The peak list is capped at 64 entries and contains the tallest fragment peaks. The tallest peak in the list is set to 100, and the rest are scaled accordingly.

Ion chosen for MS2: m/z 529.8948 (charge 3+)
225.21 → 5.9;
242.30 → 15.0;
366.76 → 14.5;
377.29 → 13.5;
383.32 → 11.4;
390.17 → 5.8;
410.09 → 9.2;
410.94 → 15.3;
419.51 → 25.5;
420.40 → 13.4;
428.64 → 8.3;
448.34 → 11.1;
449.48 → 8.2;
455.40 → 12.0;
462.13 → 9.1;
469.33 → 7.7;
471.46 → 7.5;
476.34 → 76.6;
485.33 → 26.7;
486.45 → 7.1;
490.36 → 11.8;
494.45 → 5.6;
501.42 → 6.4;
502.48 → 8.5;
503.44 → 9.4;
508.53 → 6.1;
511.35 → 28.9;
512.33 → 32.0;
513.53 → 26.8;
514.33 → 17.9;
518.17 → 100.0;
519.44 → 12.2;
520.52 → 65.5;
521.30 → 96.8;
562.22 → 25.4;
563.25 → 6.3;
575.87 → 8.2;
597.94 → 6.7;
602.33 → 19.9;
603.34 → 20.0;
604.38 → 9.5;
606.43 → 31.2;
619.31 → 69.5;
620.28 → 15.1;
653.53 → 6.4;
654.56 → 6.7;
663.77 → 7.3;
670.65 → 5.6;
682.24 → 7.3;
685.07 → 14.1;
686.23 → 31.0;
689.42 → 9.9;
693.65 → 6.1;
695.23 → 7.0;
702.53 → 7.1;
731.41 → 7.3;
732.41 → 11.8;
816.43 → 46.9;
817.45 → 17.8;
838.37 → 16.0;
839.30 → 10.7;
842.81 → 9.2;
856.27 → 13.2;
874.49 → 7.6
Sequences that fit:
1. M[Oxidation]QDYQSSLGNADSR: firm
Modified residues: oxidation on M1; Monoisotopic mass: 1586.6631 Da; Error: -0.3 ppm; Bond coverage: 9 of 13; Residues the ladder does not order: M1-Y4, S13-R14
Assigned peaks:
518.17,y10²⁺
476.34,b8-H2O²⁺
619.31,y6
606.43,b11²⁺
485.33,b8²⁺
562.22,y5
602.33,y6-NH3
838.37,b7-H2O
620.28,y6 M+1
366.76,y7²⁺
377.29,y3
856.27,b7
732.41,y7
448.34,y4
839.30,b7-H2O M+1
410.09,y8²⁺
428.64,b7²⁺
663.77,b12²⁺
682.24,b5
563.25,y5 M+1

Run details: The study's record names Bathymodiolus thermophilus and Bathymodiolus azoricus. Conditions of this sample: material: gill tissue. Digestion enzyme: trypsin. Fragment masses are of low resolution, good to about 0.5 m/z.